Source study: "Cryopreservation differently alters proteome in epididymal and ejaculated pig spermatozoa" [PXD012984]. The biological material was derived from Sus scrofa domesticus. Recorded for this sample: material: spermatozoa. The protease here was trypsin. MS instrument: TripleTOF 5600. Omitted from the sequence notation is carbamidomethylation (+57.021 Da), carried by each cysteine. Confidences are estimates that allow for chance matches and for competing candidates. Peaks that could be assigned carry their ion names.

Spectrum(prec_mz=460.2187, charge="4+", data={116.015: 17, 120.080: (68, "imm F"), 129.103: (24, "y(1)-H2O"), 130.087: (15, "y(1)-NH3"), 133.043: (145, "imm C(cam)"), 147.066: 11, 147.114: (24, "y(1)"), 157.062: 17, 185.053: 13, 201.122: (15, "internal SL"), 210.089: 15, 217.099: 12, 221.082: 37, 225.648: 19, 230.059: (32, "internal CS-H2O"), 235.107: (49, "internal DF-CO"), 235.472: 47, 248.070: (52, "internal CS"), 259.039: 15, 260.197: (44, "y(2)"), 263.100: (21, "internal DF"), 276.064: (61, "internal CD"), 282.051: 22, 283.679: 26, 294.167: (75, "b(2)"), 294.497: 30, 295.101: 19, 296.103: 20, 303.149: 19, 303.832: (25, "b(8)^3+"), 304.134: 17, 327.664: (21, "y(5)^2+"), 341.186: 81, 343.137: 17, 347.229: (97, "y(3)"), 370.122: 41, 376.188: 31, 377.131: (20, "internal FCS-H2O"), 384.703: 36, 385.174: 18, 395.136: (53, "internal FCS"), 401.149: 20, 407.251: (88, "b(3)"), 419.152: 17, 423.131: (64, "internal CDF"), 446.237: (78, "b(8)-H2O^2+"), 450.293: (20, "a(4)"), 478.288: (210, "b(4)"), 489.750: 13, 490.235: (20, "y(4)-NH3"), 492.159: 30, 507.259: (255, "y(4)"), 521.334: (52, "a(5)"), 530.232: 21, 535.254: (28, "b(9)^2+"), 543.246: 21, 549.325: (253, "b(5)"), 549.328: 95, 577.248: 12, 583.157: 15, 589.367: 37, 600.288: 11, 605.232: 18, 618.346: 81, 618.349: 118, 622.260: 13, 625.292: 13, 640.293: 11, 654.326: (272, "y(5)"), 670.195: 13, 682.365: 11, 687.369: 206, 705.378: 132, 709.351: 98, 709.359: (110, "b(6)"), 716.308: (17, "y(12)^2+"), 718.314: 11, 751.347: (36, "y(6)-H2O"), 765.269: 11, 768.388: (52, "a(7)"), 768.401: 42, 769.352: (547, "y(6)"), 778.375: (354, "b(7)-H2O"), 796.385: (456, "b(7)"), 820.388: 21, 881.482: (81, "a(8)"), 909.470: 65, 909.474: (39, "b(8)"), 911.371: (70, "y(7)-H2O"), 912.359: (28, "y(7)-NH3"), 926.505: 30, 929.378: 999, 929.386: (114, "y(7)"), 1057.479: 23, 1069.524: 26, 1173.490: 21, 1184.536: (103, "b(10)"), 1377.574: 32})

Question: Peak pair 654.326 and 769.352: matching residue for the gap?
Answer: The step is 115.026; aspartate (D) has residue mass 115.027 and matches it.

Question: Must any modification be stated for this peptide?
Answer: No modifications to list.

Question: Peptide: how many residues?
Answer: Number of residues: 15.

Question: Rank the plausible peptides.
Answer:
  RHLAACSLCDFCSLK 99%

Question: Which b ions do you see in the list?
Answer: b2, b3, b4, b5, b6, b7, b8, b9 and b10.

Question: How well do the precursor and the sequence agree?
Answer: The theoretical m/z is 460.2181, which gives an error of +1.3 ppm.

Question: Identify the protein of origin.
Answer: Acrosin-binding protein (ACRBP, Q29016), residues 363 to 377; the same sequence is also encoded elsewhere (other genes: 1).

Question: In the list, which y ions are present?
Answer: y1, y2, y3, y4, y5, y6, y7 and y12.